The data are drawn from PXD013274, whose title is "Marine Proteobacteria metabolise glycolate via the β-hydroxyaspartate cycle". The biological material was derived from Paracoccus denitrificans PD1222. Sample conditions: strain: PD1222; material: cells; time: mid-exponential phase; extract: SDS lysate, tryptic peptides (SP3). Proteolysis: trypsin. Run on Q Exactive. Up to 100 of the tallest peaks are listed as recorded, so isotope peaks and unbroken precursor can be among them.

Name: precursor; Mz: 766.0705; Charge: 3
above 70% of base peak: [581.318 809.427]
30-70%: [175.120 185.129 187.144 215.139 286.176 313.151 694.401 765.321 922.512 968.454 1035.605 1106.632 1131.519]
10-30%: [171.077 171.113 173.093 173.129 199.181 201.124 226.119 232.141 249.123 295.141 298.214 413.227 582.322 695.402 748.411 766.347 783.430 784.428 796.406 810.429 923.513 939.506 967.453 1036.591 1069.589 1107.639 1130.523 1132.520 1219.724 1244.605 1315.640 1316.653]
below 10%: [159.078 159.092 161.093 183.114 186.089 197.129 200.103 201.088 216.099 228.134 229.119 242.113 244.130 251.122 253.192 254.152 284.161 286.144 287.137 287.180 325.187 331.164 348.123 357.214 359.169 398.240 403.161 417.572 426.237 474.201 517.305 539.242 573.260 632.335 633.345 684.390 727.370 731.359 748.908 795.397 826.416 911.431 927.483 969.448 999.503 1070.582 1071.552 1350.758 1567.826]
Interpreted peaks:
175.12	y1
226.12	b3-H2O
244.13	b3
287.14	SAQ internal
298.21	LAL internal
313.15	b4-H2O
331.16	b4
348.12	SEM internal
413.23	y3
426.24	b5-H2O
581.32	y5
582.32	y5+i
694.40	y6
695.40	y6+i
809.43	y7
810.43	y7+i
922.51	y8
923.51	y8+i
1035.61	y9
1106.63	y10
1107.64	y10+i
1219.72	y11
1244.61	b13-NH3
1350.76	y12
Top candidate: AATSLSAQSEMLALLDLPATHR
Confidence: 99%
Lower-ranked matches: none close
Mods: none | Mass error: +0.2 ppm | Share of listed intensity explained: 39% | Bonds covered: 12 of 21 | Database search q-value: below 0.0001 | Protein: High-affinity zinc uptake system protein ZnuA (znuA, A1B9L0) | Protein's organism: Paracoccus denitrificans